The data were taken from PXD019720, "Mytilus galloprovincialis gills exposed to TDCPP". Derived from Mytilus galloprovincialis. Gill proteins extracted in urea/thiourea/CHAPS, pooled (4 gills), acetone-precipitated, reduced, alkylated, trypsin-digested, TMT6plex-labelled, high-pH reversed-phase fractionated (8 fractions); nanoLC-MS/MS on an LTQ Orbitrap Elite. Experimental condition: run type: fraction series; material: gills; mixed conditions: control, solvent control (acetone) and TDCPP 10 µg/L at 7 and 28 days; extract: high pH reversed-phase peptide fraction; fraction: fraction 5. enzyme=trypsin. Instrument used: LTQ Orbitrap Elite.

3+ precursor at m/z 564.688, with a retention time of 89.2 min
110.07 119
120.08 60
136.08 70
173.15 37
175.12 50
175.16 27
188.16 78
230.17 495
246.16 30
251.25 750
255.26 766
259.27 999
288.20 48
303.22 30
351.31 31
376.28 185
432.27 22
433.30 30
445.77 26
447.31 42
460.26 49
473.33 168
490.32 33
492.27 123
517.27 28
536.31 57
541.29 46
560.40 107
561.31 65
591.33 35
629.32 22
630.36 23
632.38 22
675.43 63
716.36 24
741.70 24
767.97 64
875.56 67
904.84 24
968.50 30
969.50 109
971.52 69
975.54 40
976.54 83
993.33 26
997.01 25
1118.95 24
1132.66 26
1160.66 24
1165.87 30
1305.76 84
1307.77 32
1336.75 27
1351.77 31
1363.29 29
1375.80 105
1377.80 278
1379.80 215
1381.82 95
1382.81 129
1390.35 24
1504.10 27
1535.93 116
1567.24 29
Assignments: 376.28 y1, 447.31 y2, 560.40 y3, 675.43 y4, 460.26 b2, 561.31 b3, 1132.66 b6, 303.22 a1, 432.27 a2, 230.17 tag ion
Match: [+229.1629]-TETVK[+229.1629]DLAK[+229.1629], 90%
Modified residues: a TMT 6/10/11-plex tag on the N-terminus, a TMT 6/10/11-plex tag on K5 and a TMT 6/10/11-plex tag on K9
Elemental formula: C67[13C]12H137N14[15N]3O22
Theoretical neutral mass: 1691.0438 Da
Intensity explained: 16%
Cleavages seen: 6 of 8
Order taken from the database: T1-E2, V4-K5